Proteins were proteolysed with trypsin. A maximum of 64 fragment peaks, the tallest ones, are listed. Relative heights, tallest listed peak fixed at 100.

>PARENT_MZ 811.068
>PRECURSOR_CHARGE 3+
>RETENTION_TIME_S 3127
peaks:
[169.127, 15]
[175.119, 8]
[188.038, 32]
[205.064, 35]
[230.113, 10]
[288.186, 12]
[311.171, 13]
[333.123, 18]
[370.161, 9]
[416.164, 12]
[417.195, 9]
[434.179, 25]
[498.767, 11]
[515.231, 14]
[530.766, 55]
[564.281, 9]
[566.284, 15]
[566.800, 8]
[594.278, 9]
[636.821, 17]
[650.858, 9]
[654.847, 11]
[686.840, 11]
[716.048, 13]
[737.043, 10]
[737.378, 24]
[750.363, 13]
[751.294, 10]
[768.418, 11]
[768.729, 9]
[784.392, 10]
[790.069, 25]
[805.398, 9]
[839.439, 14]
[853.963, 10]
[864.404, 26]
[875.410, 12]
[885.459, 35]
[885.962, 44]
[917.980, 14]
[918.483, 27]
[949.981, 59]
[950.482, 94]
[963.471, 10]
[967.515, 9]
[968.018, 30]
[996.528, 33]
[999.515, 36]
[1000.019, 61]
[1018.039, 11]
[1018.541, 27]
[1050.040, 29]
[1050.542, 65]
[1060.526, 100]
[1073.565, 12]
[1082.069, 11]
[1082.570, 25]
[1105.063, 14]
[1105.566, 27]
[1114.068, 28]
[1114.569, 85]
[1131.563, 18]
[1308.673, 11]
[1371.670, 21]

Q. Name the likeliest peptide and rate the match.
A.
1) GM(+15.99)QTVEGRPGASLAPVNWM(+15.99)EIR 0.99

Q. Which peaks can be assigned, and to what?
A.
175.119,y1 +R
564.281,y4 +M(+15.99)EI
750.363,y5 +W
864.404,y6 +N
963.471,y7 +V
1060.526,y8 +P
530.766,y8 2+
1131.563,y9 +A
566.284,y9 2+
885.459,y16 2+
949.981,y17 2+ +E
999.515,y18 2+ +V
1050.040,y19 2+ +T
1114.068,y20 2+ +Q
205.064,b2 +GM(+15.99)
333.123,b3 +Q
875.410,b8
594.278,b12 2+
1371.670,b14 +LA
784.392,b16 2+ +PV
996.528,y8-CH4SO
498.767,y8-CH4SO 2+
917.980,y17-CH4SO 2+
967.515,y18-CH4SO 2+
1018.039,y19-CH4SO 2+
1082.069,y20-CH4SO 2+
1105.063,y20-H2O 2+
416.164,b4-H2O
515.231,b5-H2O
805.398,p-NH3 3+
230.113,int QT
311.171,int PVN
885.962,y16 2+ iso1
918.483,y17-CH4SO 2+ iso1
950.482,y17 2+ iso1
1000.019,y18 2+ iso1
1018.541,y19-CH4SO 2+ iso1
1050.542,y19 2+ iso1
1082.570,y20-CH4SO 2+ iso1
1105.566,y20-H2O 2+ iso1

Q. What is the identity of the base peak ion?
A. At m/z 1060.526: y8, corresponding to the last 8 residues (PVNWMEIR), charge 1+.

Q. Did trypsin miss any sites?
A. Zero missed sites.